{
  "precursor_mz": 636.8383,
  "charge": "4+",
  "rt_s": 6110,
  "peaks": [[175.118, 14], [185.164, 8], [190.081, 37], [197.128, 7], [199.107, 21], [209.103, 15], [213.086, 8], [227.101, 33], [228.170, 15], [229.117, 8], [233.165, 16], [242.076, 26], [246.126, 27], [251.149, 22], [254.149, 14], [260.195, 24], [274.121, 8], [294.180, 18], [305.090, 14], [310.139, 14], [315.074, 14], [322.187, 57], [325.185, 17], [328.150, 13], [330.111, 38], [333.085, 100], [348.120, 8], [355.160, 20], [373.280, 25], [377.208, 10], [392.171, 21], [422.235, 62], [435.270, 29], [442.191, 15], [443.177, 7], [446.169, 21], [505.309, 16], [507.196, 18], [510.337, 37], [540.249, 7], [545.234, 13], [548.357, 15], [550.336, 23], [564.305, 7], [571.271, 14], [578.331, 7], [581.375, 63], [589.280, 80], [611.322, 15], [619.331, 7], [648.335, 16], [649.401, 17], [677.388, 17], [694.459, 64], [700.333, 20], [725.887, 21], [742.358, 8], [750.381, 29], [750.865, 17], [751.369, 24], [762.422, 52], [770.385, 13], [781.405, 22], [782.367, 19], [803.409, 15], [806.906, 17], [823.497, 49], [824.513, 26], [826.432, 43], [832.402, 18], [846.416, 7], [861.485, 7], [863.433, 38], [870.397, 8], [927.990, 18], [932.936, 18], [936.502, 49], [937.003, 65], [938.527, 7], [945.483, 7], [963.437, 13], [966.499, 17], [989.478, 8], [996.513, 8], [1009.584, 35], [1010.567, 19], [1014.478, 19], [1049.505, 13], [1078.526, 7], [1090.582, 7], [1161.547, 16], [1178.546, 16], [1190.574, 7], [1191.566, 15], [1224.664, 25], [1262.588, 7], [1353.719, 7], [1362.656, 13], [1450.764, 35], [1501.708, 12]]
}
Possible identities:
1) DGC(cam)IVKPPVQPETNWEIAHLIK, probability 99%
Modifications: carbamidomethylation on C3
Calculated monoisotopic mass: 2543.3206 Da
Mass error: +1.4 ppm
Backbone bonds with an ion: 16 of 21
Source protein: Proteasome subunit beta (MEDL_16952, A0A8S3RB77)
Peak assignments:
260.195,y2
294.180,PPV internal
305.090,a3
310.139,PET-H2O internal
315.074,b3-H2O
322.187,IAH internal
325.185,PVQ internal
328.150,PET internal
333.085,b3
355.160,QPE internal
373.280,y3
422.235,PPVQ internal
435.270,IAHL internal
442.191,PETN internal
446.169,b4
510.337,y4
545.234,b5
581.375,y5
648.335,PPVQPE internal
694.459,y6
725.887,y12++
770.385,b7
781.405,y13-NH3++
823.497,y7
927.990,y16-NH3++
936.502,y16++
937.003,y16++ M+1
966.499,b9
1009.584,y8
1224.664,y10
1353.719,y11
1450.764,y12

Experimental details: Sample species: Mytilus edulis. Recorded for this sample: material: digestive gland mitochondria; extract: phosphoprotein enrichment; treatment: hypoxia-reoxygenation (10 min anoxia, 15 min reoxygenation). Proteolysis: trypsin. Mass spectrometer used: Q Exactive.